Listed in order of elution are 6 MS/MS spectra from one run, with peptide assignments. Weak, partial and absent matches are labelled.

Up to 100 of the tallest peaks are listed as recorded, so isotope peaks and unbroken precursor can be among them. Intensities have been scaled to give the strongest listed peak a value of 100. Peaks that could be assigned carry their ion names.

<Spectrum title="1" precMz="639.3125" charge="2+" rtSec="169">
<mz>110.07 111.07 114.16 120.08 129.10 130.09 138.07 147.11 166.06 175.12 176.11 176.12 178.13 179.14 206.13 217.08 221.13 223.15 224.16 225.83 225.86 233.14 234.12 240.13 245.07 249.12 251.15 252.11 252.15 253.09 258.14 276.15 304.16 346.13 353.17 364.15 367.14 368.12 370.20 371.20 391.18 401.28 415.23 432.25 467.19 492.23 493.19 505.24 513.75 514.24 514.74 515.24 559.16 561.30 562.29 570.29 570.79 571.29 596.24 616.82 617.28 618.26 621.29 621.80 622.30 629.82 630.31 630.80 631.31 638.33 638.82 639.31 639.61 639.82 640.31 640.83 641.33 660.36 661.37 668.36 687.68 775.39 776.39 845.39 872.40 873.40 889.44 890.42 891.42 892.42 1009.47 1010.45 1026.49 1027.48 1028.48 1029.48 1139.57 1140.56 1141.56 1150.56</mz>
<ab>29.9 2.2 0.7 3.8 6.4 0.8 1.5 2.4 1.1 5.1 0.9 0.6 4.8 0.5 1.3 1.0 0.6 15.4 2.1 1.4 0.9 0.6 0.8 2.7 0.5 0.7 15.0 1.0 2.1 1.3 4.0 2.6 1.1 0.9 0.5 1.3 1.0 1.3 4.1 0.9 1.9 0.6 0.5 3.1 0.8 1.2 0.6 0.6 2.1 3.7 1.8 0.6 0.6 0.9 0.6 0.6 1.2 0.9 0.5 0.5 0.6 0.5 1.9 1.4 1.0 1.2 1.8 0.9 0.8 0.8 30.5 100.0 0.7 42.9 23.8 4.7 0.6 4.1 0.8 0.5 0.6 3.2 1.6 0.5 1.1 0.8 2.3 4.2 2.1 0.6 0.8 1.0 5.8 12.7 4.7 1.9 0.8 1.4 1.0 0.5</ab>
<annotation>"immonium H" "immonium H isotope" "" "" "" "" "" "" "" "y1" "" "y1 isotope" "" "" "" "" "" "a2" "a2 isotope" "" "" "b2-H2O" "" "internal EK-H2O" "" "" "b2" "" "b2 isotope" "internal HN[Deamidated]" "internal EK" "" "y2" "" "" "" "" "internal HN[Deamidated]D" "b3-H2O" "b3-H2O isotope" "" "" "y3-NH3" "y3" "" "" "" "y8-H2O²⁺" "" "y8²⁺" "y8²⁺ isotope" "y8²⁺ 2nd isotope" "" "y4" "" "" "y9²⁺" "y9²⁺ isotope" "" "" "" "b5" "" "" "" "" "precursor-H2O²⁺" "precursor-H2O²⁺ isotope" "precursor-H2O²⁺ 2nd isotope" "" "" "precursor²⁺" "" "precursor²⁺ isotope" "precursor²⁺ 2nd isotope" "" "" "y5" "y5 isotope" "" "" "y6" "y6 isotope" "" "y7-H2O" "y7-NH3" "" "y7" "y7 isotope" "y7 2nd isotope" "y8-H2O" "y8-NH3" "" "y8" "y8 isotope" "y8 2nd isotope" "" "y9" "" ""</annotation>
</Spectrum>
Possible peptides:
#1 HLHN[Deamidated]DVEKER (high)
Observed mass: 1276.610 Da

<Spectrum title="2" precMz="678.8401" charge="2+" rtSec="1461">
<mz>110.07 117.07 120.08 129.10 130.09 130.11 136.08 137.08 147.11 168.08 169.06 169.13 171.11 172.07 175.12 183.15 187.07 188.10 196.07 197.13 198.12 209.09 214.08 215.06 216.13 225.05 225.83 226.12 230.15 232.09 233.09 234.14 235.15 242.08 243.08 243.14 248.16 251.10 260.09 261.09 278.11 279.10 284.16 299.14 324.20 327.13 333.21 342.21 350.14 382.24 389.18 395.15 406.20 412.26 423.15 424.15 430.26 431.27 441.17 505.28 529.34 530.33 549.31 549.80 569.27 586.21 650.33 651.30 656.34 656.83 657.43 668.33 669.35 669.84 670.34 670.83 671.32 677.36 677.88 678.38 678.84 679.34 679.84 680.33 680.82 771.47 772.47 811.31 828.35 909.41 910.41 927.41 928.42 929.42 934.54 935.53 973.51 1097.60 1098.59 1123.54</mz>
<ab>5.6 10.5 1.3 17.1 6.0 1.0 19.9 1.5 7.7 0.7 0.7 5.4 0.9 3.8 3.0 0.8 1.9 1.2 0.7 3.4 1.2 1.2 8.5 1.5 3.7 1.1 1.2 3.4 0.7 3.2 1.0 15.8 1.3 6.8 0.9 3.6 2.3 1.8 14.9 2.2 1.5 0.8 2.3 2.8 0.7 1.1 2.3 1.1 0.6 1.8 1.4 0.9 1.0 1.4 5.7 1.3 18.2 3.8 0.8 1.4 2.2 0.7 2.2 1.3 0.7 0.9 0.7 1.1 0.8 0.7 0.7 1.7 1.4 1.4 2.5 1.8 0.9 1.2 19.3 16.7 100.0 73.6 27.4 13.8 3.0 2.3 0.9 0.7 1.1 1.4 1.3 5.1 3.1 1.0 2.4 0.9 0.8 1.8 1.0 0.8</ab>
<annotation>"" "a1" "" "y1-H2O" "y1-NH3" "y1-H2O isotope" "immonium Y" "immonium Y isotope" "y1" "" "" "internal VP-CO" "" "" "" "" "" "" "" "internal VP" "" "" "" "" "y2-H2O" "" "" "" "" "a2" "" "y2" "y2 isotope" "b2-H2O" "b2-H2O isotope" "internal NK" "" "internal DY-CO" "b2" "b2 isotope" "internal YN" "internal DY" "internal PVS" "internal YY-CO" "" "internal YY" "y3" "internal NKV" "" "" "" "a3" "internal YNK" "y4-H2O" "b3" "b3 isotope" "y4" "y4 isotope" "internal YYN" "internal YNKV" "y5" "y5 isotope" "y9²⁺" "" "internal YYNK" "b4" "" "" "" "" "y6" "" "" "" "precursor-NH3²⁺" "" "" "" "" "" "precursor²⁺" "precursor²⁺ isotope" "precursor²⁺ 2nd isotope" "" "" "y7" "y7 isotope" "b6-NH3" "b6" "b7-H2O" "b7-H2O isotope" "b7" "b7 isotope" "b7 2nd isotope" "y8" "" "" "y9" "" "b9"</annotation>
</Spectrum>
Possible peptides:
#1 [Carbamidomethyl]-SDYYNKVPVSK (medium)
#2 SD[Carbamidomethyl]YYNKVPVSK (very low)
Observed mass: 1355.666 Da

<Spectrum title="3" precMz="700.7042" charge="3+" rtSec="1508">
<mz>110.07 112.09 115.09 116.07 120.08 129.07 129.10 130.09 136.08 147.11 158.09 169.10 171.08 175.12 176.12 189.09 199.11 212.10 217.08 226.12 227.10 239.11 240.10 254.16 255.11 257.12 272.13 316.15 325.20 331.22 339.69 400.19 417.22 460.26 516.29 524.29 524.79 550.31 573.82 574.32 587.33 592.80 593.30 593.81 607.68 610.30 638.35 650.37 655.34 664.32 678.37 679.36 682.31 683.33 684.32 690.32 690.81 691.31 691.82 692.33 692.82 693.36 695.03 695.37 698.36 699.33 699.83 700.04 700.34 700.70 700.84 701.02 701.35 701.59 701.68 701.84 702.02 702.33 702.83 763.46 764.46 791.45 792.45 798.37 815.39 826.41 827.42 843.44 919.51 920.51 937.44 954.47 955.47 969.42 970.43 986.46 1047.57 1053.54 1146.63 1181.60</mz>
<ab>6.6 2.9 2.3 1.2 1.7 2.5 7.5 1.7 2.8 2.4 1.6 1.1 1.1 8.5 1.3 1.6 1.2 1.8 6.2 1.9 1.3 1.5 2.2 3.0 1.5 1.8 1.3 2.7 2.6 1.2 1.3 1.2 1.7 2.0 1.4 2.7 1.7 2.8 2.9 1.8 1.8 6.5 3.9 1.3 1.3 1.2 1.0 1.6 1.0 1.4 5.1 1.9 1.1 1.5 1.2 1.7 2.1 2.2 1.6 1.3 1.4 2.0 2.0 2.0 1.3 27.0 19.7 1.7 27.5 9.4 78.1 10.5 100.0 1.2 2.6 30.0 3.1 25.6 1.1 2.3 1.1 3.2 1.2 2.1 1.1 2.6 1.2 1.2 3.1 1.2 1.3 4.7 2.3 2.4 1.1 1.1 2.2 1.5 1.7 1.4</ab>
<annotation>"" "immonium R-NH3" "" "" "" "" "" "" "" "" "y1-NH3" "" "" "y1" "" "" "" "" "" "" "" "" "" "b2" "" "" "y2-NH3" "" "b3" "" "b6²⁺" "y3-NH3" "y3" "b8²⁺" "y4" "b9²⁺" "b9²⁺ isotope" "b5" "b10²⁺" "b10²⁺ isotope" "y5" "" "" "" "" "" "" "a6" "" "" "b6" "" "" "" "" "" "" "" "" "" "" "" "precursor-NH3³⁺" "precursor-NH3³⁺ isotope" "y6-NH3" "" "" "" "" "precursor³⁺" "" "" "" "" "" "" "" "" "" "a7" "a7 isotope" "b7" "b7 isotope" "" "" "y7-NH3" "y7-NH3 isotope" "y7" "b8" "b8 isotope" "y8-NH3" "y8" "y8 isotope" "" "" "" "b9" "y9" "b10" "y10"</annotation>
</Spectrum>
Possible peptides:
#1 RPAPQQIQQVQ[Ammonia-loss]QQAVQNR (medium)
#2 RPAPQQIQQVQQ[Ammonia-loss]QAVQNR (very low)
Observed mass: 2099.091 Da

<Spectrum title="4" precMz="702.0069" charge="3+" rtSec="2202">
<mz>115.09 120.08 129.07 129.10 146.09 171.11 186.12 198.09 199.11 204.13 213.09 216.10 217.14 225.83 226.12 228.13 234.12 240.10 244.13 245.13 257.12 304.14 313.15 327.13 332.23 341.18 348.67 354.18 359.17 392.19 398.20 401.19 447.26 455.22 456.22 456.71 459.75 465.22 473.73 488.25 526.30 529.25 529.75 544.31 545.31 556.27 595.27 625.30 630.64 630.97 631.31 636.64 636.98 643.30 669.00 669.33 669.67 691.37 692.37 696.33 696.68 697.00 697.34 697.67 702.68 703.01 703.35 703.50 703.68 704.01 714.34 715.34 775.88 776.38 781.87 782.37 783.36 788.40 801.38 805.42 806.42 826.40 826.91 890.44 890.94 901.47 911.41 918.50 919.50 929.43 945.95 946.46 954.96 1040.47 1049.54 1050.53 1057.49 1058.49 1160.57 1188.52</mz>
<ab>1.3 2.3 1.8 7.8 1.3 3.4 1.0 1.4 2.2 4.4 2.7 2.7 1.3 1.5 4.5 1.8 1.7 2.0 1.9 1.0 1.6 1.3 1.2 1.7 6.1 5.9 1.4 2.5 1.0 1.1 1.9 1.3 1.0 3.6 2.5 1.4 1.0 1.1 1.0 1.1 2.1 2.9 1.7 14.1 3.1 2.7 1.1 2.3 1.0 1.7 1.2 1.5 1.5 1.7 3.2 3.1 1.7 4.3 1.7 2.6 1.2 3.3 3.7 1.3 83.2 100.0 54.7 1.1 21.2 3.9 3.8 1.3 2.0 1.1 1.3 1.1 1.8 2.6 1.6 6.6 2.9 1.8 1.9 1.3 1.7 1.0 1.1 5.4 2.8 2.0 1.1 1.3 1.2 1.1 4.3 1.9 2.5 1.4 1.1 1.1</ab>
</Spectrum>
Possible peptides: not identified
Observed mass: 2102.999 Da

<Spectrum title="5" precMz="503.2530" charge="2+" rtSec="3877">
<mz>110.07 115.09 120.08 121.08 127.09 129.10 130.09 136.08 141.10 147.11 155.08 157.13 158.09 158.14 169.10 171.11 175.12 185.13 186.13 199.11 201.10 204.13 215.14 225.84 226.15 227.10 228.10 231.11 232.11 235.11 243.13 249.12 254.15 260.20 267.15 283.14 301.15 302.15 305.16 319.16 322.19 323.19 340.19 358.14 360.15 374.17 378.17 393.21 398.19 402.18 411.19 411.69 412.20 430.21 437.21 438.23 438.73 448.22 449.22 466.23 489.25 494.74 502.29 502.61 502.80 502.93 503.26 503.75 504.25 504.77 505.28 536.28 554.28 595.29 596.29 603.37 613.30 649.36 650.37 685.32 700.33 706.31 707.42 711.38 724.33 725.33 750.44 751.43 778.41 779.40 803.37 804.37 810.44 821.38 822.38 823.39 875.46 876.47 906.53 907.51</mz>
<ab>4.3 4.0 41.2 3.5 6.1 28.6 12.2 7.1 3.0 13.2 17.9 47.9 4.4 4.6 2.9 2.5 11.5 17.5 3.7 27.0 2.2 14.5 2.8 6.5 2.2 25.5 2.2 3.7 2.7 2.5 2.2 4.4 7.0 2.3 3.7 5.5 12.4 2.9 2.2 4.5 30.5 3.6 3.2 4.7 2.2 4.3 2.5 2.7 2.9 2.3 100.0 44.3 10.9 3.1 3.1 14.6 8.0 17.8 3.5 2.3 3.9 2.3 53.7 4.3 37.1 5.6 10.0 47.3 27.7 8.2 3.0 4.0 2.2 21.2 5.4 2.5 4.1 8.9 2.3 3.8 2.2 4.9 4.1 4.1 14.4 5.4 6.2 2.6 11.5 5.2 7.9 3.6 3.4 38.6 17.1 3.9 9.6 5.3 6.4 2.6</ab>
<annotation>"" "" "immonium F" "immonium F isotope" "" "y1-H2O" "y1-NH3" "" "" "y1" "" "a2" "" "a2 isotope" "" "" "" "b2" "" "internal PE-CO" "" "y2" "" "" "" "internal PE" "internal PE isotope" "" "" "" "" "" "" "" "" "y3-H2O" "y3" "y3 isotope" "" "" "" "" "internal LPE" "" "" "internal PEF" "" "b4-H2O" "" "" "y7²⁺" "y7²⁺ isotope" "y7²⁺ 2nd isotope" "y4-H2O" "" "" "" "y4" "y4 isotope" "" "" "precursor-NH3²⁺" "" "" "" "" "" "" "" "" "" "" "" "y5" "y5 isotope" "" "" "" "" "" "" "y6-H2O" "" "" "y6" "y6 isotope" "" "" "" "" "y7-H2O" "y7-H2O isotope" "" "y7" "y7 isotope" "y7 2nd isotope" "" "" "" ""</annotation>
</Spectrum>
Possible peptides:
#1 ALPEFFN[Ammonia-loss]GK (medium)
Observed mass: 1004.491 Da

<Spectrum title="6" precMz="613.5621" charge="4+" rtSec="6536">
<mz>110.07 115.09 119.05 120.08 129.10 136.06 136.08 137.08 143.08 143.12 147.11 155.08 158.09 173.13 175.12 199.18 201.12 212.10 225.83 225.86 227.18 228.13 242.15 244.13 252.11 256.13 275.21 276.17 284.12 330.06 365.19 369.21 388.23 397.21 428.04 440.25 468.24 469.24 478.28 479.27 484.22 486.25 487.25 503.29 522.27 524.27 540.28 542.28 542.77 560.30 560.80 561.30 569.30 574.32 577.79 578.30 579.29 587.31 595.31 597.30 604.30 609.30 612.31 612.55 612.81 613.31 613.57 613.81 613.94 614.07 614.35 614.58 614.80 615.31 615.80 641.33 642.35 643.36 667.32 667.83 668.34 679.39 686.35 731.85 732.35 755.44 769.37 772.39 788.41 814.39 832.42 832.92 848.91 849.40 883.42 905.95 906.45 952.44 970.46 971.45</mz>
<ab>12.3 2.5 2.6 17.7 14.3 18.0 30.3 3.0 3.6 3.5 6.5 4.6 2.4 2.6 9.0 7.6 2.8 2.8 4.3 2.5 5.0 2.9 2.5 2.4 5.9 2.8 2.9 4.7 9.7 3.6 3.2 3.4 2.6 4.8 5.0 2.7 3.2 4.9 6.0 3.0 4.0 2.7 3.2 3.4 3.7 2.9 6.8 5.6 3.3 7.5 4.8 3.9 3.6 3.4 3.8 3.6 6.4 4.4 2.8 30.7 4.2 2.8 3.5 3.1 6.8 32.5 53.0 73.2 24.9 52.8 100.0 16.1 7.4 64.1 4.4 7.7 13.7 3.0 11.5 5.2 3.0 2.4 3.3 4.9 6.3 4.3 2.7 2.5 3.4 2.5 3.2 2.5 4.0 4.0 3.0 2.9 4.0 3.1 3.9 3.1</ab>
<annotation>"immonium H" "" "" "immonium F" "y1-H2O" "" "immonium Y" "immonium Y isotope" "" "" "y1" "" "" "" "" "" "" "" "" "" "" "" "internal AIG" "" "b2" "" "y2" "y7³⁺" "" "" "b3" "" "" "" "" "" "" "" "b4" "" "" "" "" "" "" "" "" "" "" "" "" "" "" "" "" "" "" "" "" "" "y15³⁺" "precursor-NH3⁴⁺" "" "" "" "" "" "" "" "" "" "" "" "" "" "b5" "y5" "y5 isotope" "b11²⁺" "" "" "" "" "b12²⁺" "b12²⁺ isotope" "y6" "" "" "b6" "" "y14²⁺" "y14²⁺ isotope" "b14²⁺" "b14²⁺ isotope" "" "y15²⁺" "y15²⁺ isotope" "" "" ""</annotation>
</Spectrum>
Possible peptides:
#1 HNILYFLT[Dehydrated]YADEYAIGYFKK (low)
#2 HNILYFLTYAD[Dehydrated]EYAIGYFKK (very low)
Observed mass: 2450.219 Da

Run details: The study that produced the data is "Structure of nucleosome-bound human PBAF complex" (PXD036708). The sample material stems from Homo sapiens. Structural study of the recombinant 13-subunit human PBAF chromatin remodeling complex bound to an in vitro acetylated nucleosome in the ADP-BeF3 state. Cross-linking mass spectrometry of the PBAF-nucleosome complex supported cryo-EM model building; the three runs are repeat injections of one cross-linked sample. Recorded for this sample: strain: Expi293F; material: purified recombinant PBAF complex bound to acetylated nucleosome; treatment: DSS cross-linking with ADP-BeF3. The proteins had been digested by trypsin. The instrument was Q Exactive, and the fragmentation method was HCD.